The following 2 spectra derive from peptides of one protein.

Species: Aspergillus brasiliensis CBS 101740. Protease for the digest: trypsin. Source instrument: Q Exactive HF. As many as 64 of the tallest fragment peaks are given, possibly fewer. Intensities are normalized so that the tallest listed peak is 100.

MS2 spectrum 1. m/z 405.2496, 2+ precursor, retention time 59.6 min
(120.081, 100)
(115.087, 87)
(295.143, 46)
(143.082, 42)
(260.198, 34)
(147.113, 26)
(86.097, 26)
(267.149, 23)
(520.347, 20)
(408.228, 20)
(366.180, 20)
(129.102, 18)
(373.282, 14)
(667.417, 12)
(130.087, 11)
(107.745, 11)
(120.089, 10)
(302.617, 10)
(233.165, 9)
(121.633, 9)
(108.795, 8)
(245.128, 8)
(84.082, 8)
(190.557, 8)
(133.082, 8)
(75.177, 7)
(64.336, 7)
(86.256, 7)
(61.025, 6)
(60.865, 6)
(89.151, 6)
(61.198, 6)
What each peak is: imm. F (120.081), a_2 (115.087), internal FF (295.143), b_2 (143.082), y_2 (260.198), y_1 (147.113), imm. L/I (86.097), internal FF-CO (267.149), y_4 (520.347), internal FFI (408.228), internal AFF (366.180), y_1-H2O (129.102), y_3 (373.282), y_5 (667.417), y_1-NH3 (130.087), imm. K-NH3 (84.082)
Proposed sequence: AAFFILK (0.99)

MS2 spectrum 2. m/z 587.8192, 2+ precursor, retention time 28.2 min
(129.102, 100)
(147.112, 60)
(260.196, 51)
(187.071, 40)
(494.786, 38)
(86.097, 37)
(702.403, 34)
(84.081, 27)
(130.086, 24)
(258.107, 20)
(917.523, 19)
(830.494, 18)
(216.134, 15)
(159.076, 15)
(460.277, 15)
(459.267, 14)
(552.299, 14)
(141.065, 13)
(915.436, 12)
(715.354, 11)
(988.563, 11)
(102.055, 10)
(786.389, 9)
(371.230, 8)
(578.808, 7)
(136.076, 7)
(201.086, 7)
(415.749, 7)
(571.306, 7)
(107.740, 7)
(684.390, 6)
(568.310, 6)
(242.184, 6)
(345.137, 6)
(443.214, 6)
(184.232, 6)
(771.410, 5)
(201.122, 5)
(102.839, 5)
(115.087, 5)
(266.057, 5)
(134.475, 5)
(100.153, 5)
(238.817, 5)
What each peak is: y_1-H2O (129.102), y_1 (147.112), y_2 (260.196), b_2 (187.071), y_9²⁺ (494.786), imm. L/I (86.097), y_6 (702.403), imm. K-NH3 (84.081), y_1-NH3 (130.086), b_3 (258.107), y_8 (917.523), y_7 (830.494), internal SK (216.134), a_2 (159.076), y_4 (460.277), y_8²⁺ (459.267), y_10²⁺ (552.299), b_9 (915.436), b_7 (715.354), y_9 (988.563), imm. E (102.055), b_8 (786.389), y_3-H2O (371.230), precursor-H2O²⁺ (578.808), internal EA (201.086), y_7²⁺ (415.749), y_5-H2O (571.306), y_6-H2O (684.390), b_6-H2O (568.310), y_2-H2O (242.184), b_4 (345.137), internal LEAE (443.214)
Proposed sequence: ADASKLEAELK (0.99)

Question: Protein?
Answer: Short-chain dehydrogenase (ASPBRDRAFT_130005, A0A1L9UE14).

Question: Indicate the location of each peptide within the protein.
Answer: ADASKLEAELK (43-53), AAFFILK (121-127).

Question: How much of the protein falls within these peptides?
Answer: Residue count: 18 covered of 250 total (7%).